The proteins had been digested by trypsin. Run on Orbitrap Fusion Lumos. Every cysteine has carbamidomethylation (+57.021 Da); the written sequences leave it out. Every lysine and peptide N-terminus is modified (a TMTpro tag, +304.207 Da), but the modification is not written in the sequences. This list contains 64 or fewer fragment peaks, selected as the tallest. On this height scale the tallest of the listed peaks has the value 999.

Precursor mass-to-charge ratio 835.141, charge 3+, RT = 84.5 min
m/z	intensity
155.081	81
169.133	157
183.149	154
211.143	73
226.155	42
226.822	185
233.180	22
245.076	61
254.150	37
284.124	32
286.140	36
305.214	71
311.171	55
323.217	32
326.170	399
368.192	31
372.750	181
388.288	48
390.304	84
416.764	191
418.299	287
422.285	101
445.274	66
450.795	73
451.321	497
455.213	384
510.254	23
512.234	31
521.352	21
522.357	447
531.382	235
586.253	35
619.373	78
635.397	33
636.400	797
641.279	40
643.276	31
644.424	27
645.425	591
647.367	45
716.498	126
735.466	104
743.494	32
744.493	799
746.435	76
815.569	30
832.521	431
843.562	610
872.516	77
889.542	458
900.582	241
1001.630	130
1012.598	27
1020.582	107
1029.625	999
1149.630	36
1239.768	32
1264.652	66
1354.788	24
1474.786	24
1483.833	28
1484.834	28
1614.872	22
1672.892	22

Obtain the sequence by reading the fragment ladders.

The uncharged mass of the precursor at m/z 835.141 (3+) is 2502.401 Da.

Starting from water plus a proton (19.018), the y series reads from the C-terminus:
y1 451.321: +432.303 = K(+304.21)
y2 522.357: +71.036 = A
y3 636.400: +114.043 = N
y4 735.466: +99.066 = V
y5 832.521: +97.055 = P
y6 889.542: +57.021 = G
y7 1020.582: +131.040 = M
y8 1149.630: +129.048 = E
y9 1264.652: +115.022 = D
y11 1474.786: +210.134 = maybe L/I + P; order not shown
From the end of the y ladder to the whole peptide (MH+): 1028.62 = a stretch that the mass alone does not identify

Series: b; read from: N-terminus; start: a proton (1.007):
b1 418.299: +417.292 = L/I with the terminal +304.21
b2 531.382: +113.083 = L/I
b3 645.425: +114.043 = N
b4 744.493: +99.068 = V
b5 843.562: +99.069 = V
b6 900.582: +57.020 = G
b7 1029.625: +129.043 = E
b9 1239.768: +210.143 = maybe L/I + P; order not shown
b10 1354.788: +115.020 = D
b11 1483.833: +129.045 = E
b12 1614.872: +131.039 = M

Putting the steps together: LLNVVGE<gap 210.143>DEMGPVNAK. This is not a full sequence. I and L are not distinguished.

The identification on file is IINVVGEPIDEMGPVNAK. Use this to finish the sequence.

PI accounts for the 210.143 gap (calc. 210.137).
Its calculated mass is 2502.401 Da, and the precursor gives 2502.401.

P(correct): 99%
Marked peaks: 155.081: int(GP); 183.149: int(PI-CO); 211.143: int(PI); 245.076: int(DE); 254.150: int(GPV); 284.124: int(GEP); 286.140: int(VGE); 305.214: tag ion; 311.171: int(PVN); 326.170: int(PID); 368.192: int(GPVN); 390.304: a1+; 416.764: y5++; 418.299: b1+; 445.274: y6++; 451.321: y1+; 455.213: int(EPID); 522.357: y2+; 531.382: b2+; 586.253: int(PIDEM); 619.373: y3-NH3+; 636.400: y3+; 643.276: int(PIDEMG); 645.425: b3+; 716.498: a4+; 735.466: y4+; 744.493: b4+; 815.569: a5+; 832.521: y5+; 843.562: b5+; 872.516: y6-NH3+; 889.542: y6+; 900.582: b6+; 1001.630: a7+; 1012.598: b7-NH3+; 1020.582: y7+; 1029.625: b7+; 1149.630: y8+; 1239.768: b9+; 1264.652: y9+; 1354.788: b10+; 1474.786: y11+; 1483.833: b11+; 1484.834: b11+ 13C; 1614.872: b12+